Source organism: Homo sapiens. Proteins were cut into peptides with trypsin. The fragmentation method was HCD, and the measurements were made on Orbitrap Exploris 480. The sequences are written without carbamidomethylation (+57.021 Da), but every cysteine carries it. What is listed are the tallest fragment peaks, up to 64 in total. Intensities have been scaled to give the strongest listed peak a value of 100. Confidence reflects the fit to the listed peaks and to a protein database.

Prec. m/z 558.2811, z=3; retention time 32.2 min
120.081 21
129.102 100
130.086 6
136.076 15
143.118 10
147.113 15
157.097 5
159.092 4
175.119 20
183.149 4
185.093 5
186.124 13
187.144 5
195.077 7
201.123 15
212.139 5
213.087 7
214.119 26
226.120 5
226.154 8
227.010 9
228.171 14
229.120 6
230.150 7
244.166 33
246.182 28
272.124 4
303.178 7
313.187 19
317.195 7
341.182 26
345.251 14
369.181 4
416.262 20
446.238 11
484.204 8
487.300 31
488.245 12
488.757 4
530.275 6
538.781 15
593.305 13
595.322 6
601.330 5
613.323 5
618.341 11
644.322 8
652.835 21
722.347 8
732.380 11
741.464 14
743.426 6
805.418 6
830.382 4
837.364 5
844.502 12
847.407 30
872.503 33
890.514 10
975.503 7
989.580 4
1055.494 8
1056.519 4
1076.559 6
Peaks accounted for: 175.119 is y1, 303.178 is y2, 416.262 is y3, 487.300 is y4, 618.341 is y5, 732.380 is y6, 847.407 is y7, 975.503 is y8, 1076.559 is y9, 538.781 is y9++, 595.322 is y10++, 652.835 is y11++, 213.087 is b2, 369.181 is b4, 484.204 is b5, 1055.494 is b10, 830.382 is y7-NH3, 644.322 is y11-NH3++, 195.077 is b2-H2O, 185.093 is a2, 341.182 is a4, 272.124 is internal-GVD, 313.187 is internal-ALQ
Rank 1: [-18.0106]-ETGVDLTKDNMALQR (70%)